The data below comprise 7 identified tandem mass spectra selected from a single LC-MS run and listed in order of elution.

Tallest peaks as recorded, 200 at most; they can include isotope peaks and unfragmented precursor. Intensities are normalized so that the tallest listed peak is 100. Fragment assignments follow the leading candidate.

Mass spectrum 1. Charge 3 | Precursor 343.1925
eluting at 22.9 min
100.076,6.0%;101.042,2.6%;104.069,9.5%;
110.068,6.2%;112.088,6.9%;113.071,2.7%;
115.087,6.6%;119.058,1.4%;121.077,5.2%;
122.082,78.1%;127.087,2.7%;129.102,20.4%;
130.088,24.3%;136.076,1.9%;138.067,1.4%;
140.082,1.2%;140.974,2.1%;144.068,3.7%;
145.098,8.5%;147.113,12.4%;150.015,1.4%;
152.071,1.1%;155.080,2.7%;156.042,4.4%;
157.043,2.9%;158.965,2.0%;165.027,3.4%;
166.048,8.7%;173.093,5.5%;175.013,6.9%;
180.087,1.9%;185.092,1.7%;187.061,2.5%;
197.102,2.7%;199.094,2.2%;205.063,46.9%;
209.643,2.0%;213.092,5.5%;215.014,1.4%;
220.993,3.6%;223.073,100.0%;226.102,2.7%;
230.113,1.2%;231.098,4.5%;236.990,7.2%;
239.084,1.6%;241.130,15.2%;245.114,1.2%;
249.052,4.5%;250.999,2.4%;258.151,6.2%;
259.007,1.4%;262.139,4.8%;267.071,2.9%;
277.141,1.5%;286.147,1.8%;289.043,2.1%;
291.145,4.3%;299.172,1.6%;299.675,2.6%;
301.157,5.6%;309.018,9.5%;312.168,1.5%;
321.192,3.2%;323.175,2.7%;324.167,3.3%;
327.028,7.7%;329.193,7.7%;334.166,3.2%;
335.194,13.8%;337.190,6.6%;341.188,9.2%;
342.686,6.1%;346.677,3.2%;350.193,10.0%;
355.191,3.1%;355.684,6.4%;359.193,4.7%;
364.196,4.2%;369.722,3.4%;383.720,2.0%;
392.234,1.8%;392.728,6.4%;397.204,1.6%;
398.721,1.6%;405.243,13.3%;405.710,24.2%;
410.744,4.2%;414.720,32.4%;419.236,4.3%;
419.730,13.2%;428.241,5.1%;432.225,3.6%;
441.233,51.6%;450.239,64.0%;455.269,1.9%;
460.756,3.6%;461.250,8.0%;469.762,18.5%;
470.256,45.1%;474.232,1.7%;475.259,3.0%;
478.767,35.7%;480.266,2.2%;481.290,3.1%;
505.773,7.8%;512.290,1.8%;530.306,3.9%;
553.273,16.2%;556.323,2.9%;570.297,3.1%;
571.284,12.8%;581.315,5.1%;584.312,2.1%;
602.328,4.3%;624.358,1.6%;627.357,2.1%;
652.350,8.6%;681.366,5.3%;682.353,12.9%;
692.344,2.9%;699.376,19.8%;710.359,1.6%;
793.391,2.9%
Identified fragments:
* 112.088 = R-NH3 immonium
* 129.102 = y1-H2O+
* 130.088 = y1-NH3+
* 145.098 = a2+
* 147.113 = y1+
* 155.080 = b2-H2O+
* 173.093 = b2+
* 245.114 = y2-NH3+
* 258.151 = y4++
* 262.139 = y2+
* 312.168 = b3-NH3+
* 329.193 = b3+
* 335.194 = b6++
* 337.190 = precursor-H2O+++
* 350.193 = y6++
* 359.193 = y3+
* 383.720 = b7++
* 419.236 = y7-H2O++
* 419.730 = y7-NH3++
* 428.241 = y7++
* 432.225 = b8-H2O++
* 441.233 = b8++
* 469.762 = y8-H2O++
* 470.256 = y8-NH3++
* 478.767 = y8++
* 553.273 = PSRPD internal
* 584.312 = y5-H2O+
* 602.328 = y5+
* 652.350 = b6-NH3+
* 681.366 = y6-H2O+
* 682.353 = y6-NH3+
* 699.376 = y6+
Proposed peptides:
1. ATRPSRPDK, firm

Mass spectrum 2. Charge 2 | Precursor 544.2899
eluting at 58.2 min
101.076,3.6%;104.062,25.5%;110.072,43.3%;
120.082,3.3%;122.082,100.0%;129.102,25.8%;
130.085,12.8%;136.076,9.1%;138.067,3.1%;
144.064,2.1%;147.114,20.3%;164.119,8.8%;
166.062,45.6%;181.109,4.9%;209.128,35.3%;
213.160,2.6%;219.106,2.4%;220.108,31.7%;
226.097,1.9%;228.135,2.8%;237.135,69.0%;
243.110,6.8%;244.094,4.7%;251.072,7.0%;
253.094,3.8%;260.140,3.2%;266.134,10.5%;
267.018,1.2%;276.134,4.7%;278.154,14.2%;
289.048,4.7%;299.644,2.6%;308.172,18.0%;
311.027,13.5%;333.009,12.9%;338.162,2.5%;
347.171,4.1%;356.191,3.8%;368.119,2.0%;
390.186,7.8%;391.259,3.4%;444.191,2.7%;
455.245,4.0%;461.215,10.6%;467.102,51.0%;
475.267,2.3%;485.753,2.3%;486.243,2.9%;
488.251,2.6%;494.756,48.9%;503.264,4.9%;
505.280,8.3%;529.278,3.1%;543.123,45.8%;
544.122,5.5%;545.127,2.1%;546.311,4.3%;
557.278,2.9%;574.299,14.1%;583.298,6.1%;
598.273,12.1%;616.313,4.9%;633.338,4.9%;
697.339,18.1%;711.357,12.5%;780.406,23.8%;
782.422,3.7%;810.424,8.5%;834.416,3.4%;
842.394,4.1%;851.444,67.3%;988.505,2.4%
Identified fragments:
* 110.072 = H immonium
* 120.082 = F immonium
* 129.102 = y1-H2O+
* 130.085 = y1-NH3+
* 147.114 = y1+
* 228.135 = NL internal
* 237.135 = b2+
* 243.110 = QN internal
* 276.134 = FQ internal
* 278.154 = y2+
* 308.172 = b3+
* 347.171 = AFQ internal
* 356.191 = QNL internal
* 455.245 = b4+
* 461.215 = AFQN internal
* 486.243 = y8-NH3++
* 488.251 = y4-NH3+
* 494.756 = y8++
* 503.264 = FQNL internal
* 505.280 = y4+
* 583.298 = b5+
* 616.313 = y5-NH3+
* 633.338 = y5+
* 697.339 = b6+
* 780.406 = y6+
* 810.424 = b7+
* 834.416 = y7-NH3+
* 851.444 = y7+
* 988.505 = y8+
Proposed peptides:
1. VHAFQNLMK, firm

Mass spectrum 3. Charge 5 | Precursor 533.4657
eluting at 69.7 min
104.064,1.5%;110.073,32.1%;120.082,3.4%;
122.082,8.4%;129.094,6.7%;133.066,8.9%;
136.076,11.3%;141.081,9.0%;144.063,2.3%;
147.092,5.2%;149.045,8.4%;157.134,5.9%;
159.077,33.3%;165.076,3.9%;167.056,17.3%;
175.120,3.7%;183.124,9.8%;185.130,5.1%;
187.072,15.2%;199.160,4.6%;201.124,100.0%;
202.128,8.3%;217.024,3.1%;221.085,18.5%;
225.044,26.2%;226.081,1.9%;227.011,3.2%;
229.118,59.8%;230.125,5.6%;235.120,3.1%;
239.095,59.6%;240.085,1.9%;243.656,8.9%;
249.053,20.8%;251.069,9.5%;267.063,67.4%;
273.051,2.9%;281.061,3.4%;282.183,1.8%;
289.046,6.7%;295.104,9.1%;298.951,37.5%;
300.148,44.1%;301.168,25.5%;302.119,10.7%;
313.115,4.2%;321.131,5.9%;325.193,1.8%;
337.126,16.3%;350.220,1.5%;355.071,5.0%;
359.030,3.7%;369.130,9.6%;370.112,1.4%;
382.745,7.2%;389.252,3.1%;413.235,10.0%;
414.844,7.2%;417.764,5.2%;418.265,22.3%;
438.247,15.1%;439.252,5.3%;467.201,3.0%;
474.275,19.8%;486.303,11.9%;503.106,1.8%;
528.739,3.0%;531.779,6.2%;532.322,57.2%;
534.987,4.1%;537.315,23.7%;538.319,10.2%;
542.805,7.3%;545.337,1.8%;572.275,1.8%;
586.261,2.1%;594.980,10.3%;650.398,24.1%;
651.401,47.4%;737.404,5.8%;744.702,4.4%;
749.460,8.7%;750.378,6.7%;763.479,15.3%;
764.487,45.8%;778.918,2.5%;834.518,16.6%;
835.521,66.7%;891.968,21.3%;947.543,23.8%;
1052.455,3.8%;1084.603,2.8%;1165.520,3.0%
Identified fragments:
* 110.073 = H immonium
* 159.077 = a2+
* 175.120 = y1+
* 187.072 = b2+
* 243.656 = y4++
* 389.252 = y3+
* 474.275 = y8++
* 486.303 = y4+
* 542.805 = y9++
* 594.980 = y15+++
* 737.404 = y6+
* 750.378 = y19+++
* 778.918 = y13++
* 891.968 = y15++
* 947.543 = y8+
* 1084.603 = y9+
Proposed peptides:
1. DADINNTHPEMEVIHPINHPTLR, good

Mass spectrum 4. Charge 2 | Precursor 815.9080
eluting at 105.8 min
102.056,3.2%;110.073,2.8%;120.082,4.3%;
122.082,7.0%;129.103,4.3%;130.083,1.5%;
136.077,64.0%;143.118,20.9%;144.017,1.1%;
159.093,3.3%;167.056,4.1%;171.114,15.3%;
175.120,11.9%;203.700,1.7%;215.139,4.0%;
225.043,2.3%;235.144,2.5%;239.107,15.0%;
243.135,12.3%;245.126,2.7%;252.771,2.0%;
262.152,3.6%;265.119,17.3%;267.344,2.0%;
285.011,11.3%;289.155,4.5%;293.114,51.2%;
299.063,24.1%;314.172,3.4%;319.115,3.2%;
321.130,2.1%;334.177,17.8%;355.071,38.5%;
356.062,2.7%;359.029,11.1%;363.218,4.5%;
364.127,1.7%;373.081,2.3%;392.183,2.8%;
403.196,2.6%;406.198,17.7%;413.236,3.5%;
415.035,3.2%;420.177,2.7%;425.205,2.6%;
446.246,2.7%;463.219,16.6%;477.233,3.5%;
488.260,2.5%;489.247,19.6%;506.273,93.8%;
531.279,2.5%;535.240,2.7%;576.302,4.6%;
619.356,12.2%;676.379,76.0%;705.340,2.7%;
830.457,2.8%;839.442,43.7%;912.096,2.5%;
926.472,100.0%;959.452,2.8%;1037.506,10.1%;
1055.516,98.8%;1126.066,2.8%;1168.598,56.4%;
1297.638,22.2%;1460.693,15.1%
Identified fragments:
* 102.056 = E immonium
* 120.082 = F immonium
* 136.077 = Y immonium
* 143.118 = a2+
* 171.114 = b2+
* 175.120 = y1+
* 215.139 = EL-CO internal
* 243.135 = EL internal
* 245.126 = y2-NH3+
* 262.152 = y2+
* 265.119 = YE-CO internal
* 293.114 = YE internal
* 334.177 = b3+
* 392.183 = VYE internal
* 406.198 = YEL internal
* 463.219 = b4+
* 488.260 = y4-H2O+
* 489.247 = y4-NH3+
* 506.273 = y4+
* 535.240 = YELE internal
* 576.302 = b5+
* 619.356 = y5+
* 676.379 = y6+
* 705.340 = b6+
* 839.442 = y7+
* 926.472 = y8+
* 1037.506 = y9-H2O+
* 1055.516 = y9+
* 1168.598 = y10+
* 1297.638 = y11+
* 1460.693 = y12+
Proposed peptides:
1. AVYELESYGLPFSR, firm

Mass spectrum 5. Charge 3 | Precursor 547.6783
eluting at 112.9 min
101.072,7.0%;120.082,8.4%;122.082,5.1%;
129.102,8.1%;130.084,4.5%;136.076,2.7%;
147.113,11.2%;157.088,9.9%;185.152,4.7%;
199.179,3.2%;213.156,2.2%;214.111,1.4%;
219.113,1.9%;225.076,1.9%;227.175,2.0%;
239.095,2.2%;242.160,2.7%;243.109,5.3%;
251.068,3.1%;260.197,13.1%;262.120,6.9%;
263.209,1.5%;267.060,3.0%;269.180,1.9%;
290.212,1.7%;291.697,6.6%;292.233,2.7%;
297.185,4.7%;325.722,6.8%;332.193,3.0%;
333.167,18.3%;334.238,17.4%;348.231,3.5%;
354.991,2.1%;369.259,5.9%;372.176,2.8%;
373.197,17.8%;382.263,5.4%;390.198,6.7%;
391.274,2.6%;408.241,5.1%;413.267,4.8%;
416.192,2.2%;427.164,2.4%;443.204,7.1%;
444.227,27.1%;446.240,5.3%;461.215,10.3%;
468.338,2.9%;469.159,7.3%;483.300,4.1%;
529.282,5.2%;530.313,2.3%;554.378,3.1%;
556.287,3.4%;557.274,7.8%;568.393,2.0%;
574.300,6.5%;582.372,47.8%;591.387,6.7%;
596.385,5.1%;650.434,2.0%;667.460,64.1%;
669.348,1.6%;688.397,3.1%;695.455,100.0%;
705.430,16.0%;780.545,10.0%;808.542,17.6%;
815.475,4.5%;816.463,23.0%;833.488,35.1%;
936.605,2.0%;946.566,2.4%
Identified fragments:
* 101.072 = Q immonium
* 120.082 = F immonium
* 129.102 = y1-H2O+
* 130.084 = y1-NH3+
* 147.113 = y1+
* 199.179 = LI-CO internal
* 219.113 = FA internal
* 227.175 = LI internal
* 243.109 = QN internal
* 260.197 = y2+
* 262.120 = NF internal
* 348.231 = b6++
* 369.259 = b3+
* 446.240 = NFAI internal
* 461.215 = QNFA internal
* 483.300 = LRVN internal
* 554.378 = a5+
* 582.372 = b5+
* 591.387 = y5+
* 667.460 = a6+
* 688.397 = y6-NH3+
* 695.455 = b6+
* 705.430 = y6+
* 780.545 = a7+
* 808.542 = b7+
* 816.463 = y7-NH3+
* 833.488 = y7+
* 936.605 = b8+
* 946.566 = y8+
Proposed peptides:
1. VLRVNLIQNFAIIK, firm

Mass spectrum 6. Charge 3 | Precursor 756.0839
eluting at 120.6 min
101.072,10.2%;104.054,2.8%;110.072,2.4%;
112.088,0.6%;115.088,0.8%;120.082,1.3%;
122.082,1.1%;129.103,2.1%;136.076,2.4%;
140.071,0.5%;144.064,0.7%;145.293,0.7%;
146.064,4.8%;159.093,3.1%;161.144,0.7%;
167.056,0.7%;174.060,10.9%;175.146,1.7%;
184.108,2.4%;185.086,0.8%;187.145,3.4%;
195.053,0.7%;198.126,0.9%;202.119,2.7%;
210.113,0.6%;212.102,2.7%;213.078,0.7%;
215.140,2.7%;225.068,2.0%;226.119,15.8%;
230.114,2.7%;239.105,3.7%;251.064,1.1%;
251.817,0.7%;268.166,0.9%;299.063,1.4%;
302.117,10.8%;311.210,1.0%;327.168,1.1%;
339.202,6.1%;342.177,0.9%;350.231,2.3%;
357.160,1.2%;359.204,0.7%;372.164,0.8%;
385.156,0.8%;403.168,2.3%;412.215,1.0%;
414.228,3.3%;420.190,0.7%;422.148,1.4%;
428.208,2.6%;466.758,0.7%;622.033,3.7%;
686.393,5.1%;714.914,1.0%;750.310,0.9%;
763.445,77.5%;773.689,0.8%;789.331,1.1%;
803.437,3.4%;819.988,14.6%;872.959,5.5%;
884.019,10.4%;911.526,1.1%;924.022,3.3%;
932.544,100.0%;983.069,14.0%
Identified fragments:
* 101.072 = Q immonium
* 104.054 = M immonium
* 112.088 = R-NH3 immonium
* 120.082 = F immonium
* 146.064 = a1+
* 174.060 = b1+
* 198.126 = PQ-CO internal
* 202.119 = QT-CO internal
* 212.102 = QT-H2O internal
* 226.119 = PQ internal
* 230.114 = QT internal
* 268.166 = PAV internal
* 302.117 = b2+
* 327.168 = QTP internal
* 339.202 = PQI internal
* 342.177 = y3-NH3+
* 359.204 = y3+
* 385.156 = b3-H2O+
* 403.168 = b3+
* 622.033 = y17+++
* 714.914 = y13++
* 763.445 = y14++
* 803.437 = y7+
* 819.988 = y15++
* 884.019 = y16++
* 924.022 = y17-NH3++
* 932.544 = y17++
* 983.069 = y18++
Proposed peptides:
1. [Acetyl]-MQTPQIPAVVSIRPFTVPSR, good

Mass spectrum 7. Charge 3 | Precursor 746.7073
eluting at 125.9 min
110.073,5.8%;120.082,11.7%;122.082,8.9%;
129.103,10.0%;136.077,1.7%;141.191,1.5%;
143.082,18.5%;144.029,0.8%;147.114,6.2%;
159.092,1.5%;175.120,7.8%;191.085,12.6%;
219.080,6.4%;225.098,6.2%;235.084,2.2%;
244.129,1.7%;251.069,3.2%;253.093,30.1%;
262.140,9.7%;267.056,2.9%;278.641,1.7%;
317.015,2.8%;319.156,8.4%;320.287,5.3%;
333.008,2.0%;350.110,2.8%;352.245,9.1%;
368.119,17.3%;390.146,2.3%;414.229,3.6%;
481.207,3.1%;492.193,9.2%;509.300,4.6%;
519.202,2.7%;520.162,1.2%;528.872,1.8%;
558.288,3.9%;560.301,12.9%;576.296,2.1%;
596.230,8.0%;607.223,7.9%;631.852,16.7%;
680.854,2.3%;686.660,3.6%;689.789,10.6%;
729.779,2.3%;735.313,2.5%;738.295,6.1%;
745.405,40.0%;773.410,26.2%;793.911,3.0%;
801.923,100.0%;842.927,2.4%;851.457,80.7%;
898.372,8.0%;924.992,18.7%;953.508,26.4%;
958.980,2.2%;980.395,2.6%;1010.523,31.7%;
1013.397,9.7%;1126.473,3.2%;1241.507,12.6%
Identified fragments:
* 120.082 = F immonium
* 175.120 = y1+
* 191.085 = a2+
* 219.080 = b2+
* 390.146 = b4+
* 519.202 = b5-H2O+
* 631.852 = y10++
* 680.854 = y11-NH3++
* 773.410 = y13++
* 801.923 = y14++
* 851.457 = y15++
* 924.992 = y16++
* 953.508 = y17++
* 958.980 = b18++
* 1010.523 = y18++
Proposed peptides:
1. SMNGFVGPADIFRNPEAIFR, good

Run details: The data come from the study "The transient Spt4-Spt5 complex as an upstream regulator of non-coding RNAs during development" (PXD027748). The sample is from Paramecium tetraurelia. The study examines the role of the Spt4-Spt5 elongation complex in germline non-coding transcription during meiosis in Paramecium tetraurelia. Cells expressing 3xFLAG-tagged Spt4mB or Spt5m, and control cells, were harvested at the start of the sexual cycle, and anti-FLAG pull-downs were analysed by mass spectrometry to identify interacting proteins. Sample details: material: whole-cell extract; time: beginning of sexual cycle (meiosis); medium: WGP medium, then starved; extract: anti-FLAG immunoprecipitate. Cleaved with trypsin. These spectra were measured on Q Exactive.